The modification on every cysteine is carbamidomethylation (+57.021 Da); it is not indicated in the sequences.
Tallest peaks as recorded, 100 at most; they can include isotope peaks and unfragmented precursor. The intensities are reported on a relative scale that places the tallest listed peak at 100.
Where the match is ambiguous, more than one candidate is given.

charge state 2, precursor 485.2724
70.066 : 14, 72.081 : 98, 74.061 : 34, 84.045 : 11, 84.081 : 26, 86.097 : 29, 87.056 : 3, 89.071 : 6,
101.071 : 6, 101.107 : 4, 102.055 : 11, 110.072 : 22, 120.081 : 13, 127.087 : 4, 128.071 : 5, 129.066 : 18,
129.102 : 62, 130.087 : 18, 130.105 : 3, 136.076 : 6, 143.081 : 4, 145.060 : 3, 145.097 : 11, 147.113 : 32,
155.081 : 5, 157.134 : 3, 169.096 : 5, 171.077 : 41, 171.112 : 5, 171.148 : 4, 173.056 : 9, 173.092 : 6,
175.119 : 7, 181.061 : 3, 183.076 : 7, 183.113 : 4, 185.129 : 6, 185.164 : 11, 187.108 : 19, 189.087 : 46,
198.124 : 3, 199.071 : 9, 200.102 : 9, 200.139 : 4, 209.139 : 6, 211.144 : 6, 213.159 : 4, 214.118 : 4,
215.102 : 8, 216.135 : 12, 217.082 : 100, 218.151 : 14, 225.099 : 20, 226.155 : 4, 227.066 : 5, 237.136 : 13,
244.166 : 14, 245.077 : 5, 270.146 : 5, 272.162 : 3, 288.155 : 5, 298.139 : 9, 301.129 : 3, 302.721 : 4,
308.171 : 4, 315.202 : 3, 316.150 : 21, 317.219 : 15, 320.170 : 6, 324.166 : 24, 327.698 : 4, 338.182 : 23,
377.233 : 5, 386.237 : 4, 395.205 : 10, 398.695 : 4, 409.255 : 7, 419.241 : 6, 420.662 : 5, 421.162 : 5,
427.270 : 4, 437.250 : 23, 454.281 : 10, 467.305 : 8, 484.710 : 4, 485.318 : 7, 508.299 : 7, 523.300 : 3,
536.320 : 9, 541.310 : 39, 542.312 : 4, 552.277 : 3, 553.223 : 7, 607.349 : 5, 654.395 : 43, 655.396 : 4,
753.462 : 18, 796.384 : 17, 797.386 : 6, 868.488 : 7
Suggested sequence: TDVLSHVAK
Estimated confidence: secure, 99%
Also possible: nothing close
Formula: C42H72N12O14
Precursor error: +1.2 ppm
Share of listed intensity explained: 68%
Backbone bonds with an ion: 8 of 8
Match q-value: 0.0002
Protein match: Transmembrane protein 120 homolog (tmem-120, O76687)
Protein's organism: Caenorhabditis elegans
Precursor neutral mass: 968.530 Da
Labelled peaks:
mz,ion
72.081,imm V
74.061,a1+
84.081,imm K-NH3
86.097,imm L/I
101.107,imm K
110.072,imm H
129.102,y1-H2O+
130.087,y1-NH3+
130.105,y1-H2O+ 13C
147.113,y1+
171.112,int. VA
185.164,int. VL-CO
187.108,int. DV-CO
189.087,a2+
199.071,b2-H2O+
200.139,y2-H2O+
209.139,int. HV-CO
213.159,int. VL
215.102,int. DV
217.082,b2+
218.151,y2+
225.099,int. SH
237.136,int. HV
288.155,a3+
298.139,b3-H2O+
308.171,int. HVA
316.150,b3+
317.219,y3+
320.170,int. LSH-H2O
324.166,int. SHV
327.698,y6++
338.182,int. LSH
377.233,y7++
395.205,int. SHVA
437.250,y4-NH3+
454.281,y4+
523.300,y5-H2O+
541.310,y5+
542.312,y5+ 13C
654.395,y6+
655.396,y6+ 13C
753.462,y7+
868.488,y8+

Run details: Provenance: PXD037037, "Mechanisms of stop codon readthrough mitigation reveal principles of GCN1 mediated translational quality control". Species listed for the study: Caenorhabditis elegans and Homo sapiens. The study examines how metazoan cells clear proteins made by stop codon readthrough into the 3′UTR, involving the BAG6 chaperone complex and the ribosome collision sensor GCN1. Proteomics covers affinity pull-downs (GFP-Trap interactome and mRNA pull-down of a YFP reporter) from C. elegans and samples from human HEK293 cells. Protease used: trypsin. Mass spectrometer: Q Exactive HF. Fragmentation method: HCD.